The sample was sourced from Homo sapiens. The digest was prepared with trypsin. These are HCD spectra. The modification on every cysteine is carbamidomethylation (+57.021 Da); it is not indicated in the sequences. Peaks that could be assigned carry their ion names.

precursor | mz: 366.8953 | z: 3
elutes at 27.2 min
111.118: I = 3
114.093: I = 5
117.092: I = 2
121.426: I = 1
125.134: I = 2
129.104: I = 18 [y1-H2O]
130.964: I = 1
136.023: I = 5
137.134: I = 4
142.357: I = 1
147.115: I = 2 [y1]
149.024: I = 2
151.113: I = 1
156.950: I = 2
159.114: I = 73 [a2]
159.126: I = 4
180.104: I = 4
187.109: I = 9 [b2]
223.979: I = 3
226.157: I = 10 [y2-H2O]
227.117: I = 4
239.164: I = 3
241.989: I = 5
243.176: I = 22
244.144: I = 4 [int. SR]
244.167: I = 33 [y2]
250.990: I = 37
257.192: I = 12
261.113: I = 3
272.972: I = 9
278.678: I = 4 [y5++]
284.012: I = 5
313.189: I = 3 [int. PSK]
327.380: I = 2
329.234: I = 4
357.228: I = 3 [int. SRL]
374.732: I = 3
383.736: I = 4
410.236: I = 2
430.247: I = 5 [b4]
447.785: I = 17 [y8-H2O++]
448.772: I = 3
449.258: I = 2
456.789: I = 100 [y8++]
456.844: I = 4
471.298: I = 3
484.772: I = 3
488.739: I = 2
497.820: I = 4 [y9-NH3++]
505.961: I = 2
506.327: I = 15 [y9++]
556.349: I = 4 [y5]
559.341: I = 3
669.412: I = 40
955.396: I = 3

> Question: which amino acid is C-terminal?
Lysine, symbol K.

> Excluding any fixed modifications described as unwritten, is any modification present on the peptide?
Modifications to report: none.

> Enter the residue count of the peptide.
Residue count: 10.

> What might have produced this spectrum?
SVSRLPSKPK
Confidence: 0.99

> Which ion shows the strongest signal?
Assignment for m/z 456.789: y8++, i.e. the last 8 residues (SRLPSKPK), charge 2+.

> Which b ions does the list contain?
b2 and b4.

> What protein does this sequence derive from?
Mitotic checkpoint serine/threonine-protein kinase BUB1 (BUB1, O43683), residues 557 to 566.

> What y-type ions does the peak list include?
y1, y2, y5, y8 and y9.